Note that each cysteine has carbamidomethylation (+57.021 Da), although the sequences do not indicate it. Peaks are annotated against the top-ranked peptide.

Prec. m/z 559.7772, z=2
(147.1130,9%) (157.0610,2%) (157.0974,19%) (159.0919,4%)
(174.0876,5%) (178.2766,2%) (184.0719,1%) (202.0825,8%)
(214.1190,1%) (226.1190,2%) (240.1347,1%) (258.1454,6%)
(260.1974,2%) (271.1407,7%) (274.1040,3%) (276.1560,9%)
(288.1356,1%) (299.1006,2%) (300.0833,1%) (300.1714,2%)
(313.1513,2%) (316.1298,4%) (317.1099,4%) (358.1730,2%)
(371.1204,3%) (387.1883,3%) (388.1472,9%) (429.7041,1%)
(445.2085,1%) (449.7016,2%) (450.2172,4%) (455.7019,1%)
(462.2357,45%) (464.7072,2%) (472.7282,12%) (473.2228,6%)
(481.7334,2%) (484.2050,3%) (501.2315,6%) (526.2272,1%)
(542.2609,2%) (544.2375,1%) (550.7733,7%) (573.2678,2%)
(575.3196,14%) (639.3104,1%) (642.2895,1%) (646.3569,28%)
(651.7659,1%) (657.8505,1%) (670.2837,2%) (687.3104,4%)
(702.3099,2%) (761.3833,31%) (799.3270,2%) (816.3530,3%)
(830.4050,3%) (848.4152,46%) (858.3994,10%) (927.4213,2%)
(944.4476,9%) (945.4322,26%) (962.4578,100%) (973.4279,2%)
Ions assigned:
147.11: y1
276.16: y2
462.24: y3
575.32: y4
646.36: y5
761.38: y6
848.42: y7
962.46: y8
481.73: y8^2
157.10: b2
271.14: b3
358.17: b4
544.24: b6
258.15: y2-H2O
445.21: y3-NH3
830.41: y7-H2O
944.45: y8-H2O
945.43: y8-NH3
472.73: y8-H2O^2
473.22: y8-NH3^2
526.23: b6-H2O
639.31: b7-H2O
550.77: precursor-H2O^2
174.09: internal NS-CO
184.07: internal NS-H2O
202.08: internal NS
214.12: internal VN
274.10: internal SDA
288.14: internal WE-CO
299.10: internal NSD-H2O
300.17: internal IW
316.13: internal WE
317.11: internal NSD
387.19: internal SDAI
388.15: internal NSDA
159.09: imm W
Ranking:
  GVNSDAIWEK	very high, 99%
Molecular formula: C49H75N13O17
Precursor error: -0.5 ppm
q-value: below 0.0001
Protein match: Tubulin monoglutamylase TTLL4 (TTLL4, Q14679)
Measured neutral mass: 1117.540 Da

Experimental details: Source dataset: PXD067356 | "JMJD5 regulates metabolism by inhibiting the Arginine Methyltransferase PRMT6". Species listed for the study: Homo sapiens and Mus musculus. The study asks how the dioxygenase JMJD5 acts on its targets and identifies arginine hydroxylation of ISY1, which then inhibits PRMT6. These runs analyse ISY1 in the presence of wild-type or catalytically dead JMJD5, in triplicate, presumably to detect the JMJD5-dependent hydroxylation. The sample: genotype: JMJD5 catalytically dead mutant. For digestion, trypsin was used. Acquisition details: instrument Orbitrap Fusion Lumos, fragmentation HCD.